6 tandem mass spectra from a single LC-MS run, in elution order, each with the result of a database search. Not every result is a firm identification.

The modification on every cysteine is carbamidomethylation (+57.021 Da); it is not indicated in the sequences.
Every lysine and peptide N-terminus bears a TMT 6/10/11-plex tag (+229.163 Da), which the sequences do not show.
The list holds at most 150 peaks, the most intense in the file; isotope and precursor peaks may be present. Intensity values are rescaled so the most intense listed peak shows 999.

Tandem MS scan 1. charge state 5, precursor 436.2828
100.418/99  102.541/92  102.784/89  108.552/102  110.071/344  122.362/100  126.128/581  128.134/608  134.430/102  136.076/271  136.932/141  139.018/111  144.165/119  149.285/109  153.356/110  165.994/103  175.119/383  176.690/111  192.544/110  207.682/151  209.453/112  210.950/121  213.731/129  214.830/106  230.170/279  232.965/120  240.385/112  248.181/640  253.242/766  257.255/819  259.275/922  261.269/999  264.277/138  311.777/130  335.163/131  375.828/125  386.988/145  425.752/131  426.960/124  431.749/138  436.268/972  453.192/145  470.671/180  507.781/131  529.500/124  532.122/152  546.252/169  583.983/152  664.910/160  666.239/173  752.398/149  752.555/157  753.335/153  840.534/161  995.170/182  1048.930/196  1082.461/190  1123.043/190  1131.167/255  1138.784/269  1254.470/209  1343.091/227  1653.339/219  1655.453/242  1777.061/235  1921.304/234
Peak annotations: none
Assignment: no confident match

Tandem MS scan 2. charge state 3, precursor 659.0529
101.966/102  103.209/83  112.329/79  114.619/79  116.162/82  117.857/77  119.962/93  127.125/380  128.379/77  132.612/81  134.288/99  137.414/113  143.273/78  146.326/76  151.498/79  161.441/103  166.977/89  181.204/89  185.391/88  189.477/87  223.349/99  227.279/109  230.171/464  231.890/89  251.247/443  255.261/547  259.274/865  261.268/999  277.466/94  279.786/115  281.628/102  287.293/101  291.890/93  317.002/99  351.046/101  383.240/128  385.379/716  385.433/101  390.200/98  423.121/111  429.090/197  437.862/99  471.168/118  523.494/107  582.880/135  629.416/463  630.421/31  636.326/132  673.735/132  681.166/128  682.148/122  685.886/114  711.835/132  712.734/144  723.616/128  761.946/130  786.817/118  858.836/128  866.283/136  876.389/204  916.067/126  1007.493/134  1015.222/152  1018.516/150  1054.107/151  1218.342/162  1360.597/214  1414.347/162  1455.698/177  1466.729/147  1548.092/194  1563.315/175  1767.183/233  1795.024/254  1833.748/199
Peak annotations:
- 629.42: y4
- 390.20: b1
- 876.39: b6
- 230.17: tag ion
- 127.13: tag reporter
- 630.42: y4 13C
Assignment: CPACGTLKPGVK
Probability correct: 55%
Competing matches: anything else (45%)

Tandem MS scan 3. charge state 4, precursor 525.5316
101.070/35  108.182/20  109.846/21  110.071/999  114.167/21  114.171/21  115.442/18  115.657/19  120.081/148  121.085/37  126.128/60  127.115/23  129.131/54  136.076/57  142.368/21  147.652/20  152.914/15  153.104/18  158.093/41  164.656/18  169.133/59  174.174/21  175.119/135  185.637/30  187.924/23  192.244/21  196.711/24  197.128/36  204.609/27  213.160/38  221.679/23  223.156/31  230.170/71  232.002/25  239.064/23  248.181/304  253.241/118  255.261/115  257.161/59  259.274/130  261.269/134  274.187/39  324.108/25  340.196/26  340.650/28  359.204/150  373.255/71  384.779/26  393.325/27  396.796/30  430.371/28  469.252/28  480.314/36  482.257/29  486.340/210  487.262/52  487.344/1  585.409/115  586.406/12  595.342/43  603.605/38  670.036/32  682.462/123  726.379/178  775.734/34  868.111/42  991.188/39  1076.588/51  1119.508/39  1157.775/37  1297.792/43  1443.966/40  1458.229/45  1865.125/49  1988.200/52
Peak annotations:
- 175.12: y1
- 359.20: y3
- 487.26: y4
- 482.26: b2
- 595.34: b3
- 726.38: b4
- 158.09: y1-NH3
- 469.25: y4-H2O
- 101.07: immonium Q
- 110.07: immonium H
- 120.08: immonium F
- 136.08: immonium Y
- 230.17: tag ion
- 126.13: tag reporter
- 129.13: tag reporter
- 121.09: immonium F 13C
Assignment: DHIMHVVYQFLQPSR
Probability correct: 80%
Competing matches: anything else (20%)

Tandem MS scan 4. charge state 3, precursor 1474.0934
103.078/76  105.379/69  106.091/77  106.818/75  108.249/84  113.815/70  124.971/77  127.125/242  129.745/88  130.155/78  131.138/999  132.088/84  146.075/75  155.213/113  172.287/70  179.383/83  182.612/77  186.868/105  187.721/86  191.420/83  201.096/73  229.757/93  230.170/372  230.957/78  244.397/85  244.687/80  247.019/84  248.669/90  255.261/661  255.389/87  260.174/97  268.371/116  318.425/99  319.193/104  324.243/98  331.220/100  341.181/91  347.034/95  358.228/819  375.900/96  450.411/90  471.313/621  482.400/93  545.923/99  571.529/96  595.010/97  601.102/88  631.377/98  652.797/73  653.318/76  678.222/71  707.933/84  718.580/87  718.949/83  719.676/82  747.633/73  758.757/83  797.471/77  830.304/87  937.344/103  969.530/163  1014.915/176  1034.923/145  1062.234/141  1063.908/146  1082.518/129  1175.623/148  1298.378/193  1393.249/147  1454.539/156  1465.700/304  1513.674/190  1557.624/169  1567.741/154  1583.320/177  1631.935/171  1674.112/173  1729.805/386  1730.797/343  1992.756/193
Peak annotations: none
Assignment: no peptide assigned

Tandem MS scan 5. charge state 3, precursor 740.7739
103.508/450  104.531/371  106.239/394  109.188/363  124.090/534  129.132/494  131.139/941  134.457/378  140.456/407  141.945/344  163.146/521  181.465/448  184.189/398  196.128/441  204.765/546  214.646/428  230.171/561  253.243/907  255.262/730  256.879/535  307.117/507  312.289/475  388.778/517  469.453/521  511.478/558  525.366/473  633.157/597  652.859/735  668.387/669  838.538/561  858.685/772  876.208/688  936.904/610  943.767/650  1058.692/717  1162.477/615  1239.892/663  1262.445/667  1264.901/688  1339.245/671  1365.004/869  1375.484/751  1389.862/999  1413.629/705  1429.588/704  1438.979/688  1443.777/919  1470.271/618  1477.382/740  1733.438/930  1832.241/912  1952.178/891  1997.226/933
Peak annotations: none
Assignment: unidentified

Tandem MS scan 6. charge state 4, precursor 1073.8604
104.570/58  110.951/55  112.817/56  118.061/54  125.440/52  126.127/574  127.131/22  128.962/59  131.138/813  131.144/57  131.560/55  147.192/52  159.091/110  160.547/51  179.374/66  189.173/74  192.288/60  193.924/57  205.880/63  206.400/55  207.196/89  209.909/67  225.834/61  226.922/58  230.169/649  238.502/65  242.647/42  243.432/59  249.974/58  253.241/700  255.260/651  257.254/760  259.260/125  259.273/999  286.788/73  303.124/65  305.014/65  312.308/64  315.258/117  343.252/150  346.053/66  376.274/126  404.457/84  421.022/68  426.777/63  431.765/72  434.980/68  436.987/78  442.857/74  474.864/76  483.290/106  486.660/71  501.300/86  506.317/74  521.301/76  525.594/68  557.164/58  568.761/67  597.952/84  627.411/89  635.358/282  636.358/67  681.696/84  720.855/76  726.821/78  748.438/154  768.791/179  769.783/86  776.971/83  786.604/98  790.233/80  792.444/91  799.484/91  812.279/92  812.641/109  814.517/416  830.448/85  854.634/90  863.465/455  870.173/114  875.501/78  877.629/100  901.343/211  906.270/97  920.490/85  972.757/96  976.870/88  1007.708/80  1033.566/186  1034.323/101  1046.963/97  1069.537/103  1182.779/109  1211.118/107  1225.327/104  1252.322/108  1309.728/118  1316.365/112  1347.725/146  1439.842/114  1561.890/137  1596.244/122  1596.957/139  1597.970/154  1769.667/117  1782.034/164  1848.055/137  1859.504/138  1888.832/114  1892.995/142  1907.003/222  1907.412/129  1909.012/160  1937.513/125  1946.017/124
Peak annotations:
- 376.27: y1
- 814.52: y5
- 1182.78: y8
- 1782.03: y13
- 343.25: b1
- 506.32: b2
- 635.36: b3
- 748.44: b4
- 863.47: b5
- 920.49: b6
- 1033.57: b7
- 315.26: a1
- 159.09: immonium W
- 230.17: tag ion
- 126.13: tag reporter
- 127.13: tag reporter
- 131.14: tag reporter
- 131.14: tag reporter
- 636.36: b3 13C
Assignment: LYELDGLKDGPVDLGAIPADADWLNIVRPVLEK
Probability correct: 90%

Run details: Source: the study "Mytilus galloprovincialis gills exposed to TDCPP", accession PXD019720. organism=Mytilus galloprovincialis. The digest was prepared with trypsin. Acquisition instrument: LTQ Orbitrap Elite.